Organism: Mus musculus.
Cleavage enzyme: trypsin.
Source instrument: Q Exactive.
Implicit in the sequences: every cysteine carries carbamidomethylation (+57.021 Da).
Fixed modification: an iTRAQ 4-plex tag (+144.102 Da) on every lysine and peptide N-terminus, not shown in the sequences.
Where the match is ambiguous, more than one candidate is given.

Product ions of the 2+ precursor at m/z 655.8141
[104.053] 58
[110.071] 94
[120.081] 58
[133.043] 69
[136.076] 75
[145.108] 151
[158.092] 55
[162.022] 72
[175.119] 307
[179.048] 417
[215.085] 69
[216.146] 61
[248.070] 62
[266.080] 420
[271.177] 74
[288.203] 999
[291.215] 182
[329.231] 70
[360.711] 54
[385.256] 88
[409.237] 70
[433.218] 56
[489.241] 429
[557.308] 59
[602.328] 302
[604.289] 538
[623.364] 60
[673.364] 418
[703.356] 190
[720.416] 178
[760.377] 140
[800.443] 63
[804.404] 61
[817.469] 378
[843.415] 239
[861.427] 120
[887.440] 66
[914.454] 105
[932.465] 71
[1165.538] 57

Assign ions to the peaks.
mz,ion
179.048,y1 +C
266.080,y2 +S
216.146,b1 +A
329.231,b2 +L
604.289,b4 +CD
703.356,b5 +V
760.377,b6 +G
861.427,b7 +T
932.465,b8 +A
248.070,y2-H2O
843.415,b7-H2O
914.454,b8-H2O
133.043,imm C(cam)
145.108,intact tag

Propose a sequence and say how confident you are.
ALCDVGTAISC
Confidence: 99%

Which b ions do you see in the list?
b1, b2, b4, b5, b6, b7 and b8.

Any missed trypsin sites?
No.